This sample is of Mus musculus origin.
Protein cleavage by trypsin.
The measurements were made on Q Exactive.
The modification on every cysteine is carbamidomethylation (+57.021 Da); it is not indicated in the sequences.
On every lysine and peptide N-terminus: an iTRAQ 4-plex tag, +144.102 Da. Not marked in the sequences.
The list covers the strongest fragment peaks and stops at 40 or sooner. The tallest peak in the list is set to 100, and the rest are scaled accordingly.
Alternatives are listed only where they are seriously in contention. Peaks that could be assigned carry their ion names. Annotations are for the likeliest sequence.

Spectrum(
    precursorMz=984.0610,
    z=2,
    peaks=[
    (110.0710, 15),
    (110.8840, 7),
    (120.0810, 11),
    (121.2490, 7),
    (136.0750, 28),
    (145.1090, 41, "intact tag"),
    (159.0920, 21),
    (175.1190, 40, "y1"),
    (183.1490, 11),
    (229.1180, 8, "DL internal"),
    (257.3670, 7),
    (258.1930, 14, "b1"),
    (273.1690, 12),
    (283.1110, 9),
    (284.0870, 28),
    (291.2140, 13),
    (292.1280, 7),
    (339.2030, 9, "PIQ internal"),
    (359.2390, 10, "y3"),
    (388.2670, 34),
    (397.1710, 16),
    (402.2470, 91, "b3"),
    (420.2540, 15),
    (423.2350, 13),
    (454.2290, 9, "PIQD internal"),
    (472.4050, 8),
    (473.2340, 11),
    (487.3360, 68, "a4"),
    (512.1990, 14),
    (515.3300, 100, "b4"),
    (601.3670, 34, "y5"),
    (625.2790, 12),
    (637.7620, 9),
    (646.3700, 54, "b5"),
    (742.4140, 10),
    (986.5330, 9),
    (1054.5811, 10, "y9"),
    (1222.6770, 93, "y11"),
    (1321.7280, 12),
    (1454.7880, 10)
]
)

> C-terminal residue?
Residue: arginine (R).

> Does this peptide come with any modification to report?
Negative.

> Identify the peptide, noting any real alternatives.
LSGIMVPAPIQDLEALR
Assignment confidence: 99%

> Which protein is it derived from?
Ataxin-10 (Atxn10, P28658), residues 11 to 27.

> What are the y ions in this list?
y1, y3, y5, y9 and y11.

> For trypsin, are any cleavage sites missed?
It has none.